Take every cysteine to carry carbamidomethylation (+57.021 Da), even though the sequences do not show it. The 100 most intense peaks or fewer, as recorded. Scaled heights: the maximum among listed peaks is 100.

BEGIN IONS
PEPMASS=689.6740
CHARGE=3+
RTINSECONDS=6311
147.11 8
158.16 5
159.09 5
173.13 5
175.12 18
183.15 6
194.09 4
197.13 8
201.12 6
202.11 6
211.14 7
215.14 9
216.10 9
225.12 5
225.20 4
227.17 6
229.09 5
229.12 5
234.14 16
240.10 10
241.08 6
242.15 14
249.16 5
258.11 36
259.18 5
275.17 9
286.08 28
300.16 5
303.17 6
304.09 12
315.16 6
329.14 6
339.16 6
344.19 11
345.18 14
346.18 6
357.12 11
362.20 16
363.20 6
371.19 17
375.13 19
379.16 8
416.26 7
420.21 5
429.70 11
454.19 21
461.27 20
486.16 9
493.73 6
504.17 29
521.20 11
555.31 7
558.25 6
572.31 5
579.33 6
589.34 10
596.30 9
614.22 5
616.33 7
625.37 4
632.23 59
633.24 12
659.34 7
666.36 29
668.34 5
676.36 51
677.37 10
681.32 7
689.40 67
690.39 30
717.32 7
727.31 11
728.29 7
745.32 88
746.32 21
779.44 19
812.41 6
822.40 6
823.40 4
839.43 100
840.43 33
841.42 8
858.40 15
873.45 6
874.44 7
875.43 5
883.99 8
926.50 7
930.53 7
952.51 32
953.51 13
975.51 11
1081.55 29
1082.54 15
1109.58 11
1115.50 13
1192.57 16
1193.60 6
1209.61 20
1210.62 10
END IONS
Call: [Acetyl]-NM[Oxidation]AEQIIQEIYSQVQSK (85%) or something unlisted (15%)
Mass error: +0.6 ppm
Explained intensity: 67%
Taxon: Mus musculus
Measured neutral mass: 2066.000 Da
Assigned peaks:
147.11 y1
234.14 y2
362.20 y3
461.27 y4
589.34 y5
676.36 y6
839.43 y7
420.21 y7^2
952.51 y8
1081.55 y9
1209.61 y10
304.09 b2
375.13 b3
504.17 b4
632.23 b5
745.32 b6
858.40 b7
1115.50 b9
344.19 y3-H2O
345.18 y3-NH3
572.31 y5-NH3
659.34 y6-NH3
822.40 y7-NH3
1192.57 y10-NH3
596.30 y10-H2O^2
873.45 y15-H2O^2
240.10 b2-CH4SO
286.08 b2-H2O
357.12 b3-H2O
486.16 b4-H2O
614.22 b5-H2O
681.32 b6-CH4SO
727.31 b6-H2O
728.29 b6-NH3
717.32 a6
668.34 parent-CH4SO^3
216.10 internal SQ
227.17 internal II
242.15 internal QI
258.11 internal EQ
315.16 internal SQV
329.14 internal AEQ
371.19 internal EQI
379.16 internal YSQ
363.20 y3 isotope
633.24 b5 isotope
746.32 b6 isotope
823.40 y7-NH3 isotope
840.43 y7 isotope
953.51 y8 isotope
1082.54 y9 isotope
1210.62 y10 isotope

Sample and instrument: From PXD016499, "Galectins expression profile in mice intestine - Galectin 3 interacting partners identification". Biological source: Mus musculus. Experimental condition: strain: C57BL/6; material: jejunum enterocytes. Proteins were subjected to digestion with trypsin. Fragmentation technique: HCD.